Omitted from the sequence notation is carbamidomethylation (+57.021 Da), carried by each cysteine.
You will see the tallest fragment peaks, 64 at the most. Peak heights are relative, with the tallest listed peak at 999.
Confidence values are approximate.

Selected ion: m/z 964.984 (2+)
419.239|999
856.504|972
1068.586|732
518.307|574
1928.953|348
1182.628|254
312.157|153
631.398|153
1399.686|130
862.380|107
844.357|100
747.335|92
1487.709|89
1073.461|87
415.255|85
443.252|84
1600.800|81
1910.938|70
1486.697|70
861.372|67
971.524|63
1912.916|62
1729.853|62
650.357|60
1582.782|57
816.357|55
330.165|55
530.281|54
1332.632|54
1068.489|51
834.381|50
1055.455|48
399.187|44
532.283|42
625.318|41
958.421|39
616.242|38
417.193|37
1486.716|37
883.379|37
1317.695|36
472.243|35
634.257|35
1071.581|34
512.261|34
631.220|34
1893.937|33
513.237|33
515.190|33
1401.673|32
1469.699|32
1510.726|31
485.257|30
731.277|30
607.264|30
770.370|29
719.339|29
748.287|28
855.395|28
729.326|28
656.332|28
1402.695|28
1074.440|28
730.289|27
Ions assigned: y3 +PFR 419.239, y4 +V 518.307, y5 +I 631.398, y7 +PQ 856.504, y8 +D 971.524, y9 +P 1068.586, y10 +N 1182.628, y12 +GC 1399.686, y13 +S 1486.716, b3 +ISE 330.165, b4 +L 443.252, b5 +S 530.281, b7 +GC 747.335, b8 +N 861.372, b9 +P 958.421, b10 +D 1073.461, b14 1510.726, y13-NH3 1469.699, y14-NH3 1582.782, b3-H2O 312.157, b7-H2O 729.326, b8-NH3 844.357, b10-H2O 1055.455, a4 415.255, a7 719.339, precursor 1928.953
Proposed sequence: ISELSGCNPDPQIVPFR (confidence 99%)
Modified residues: only the fixed ones; Formula: C84H133N23O27S; Share of listed intensity explained: 76%; Backbone bonds with an ion: 10 of 16; Source protein: L-2-hydroxyglutarate dehydrogenase, mitochondrial (L2hgdh, Q91YP0); Protein positions: 267-283

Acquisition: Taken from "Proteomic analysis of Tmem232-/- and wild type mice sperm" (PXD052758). The sample was obtained from Mus musculus. Experimental condition: material: sperm from caudal epididymis; time: 8 weeks old; multiplexed genotypes: Tmem232 knockout and wild type. Protease: trypsin. Tandem mass spectra were obtained on timsTOF Pro. Where isotope peaks gave a fragment's charge, it was converted to its singly charged m/z.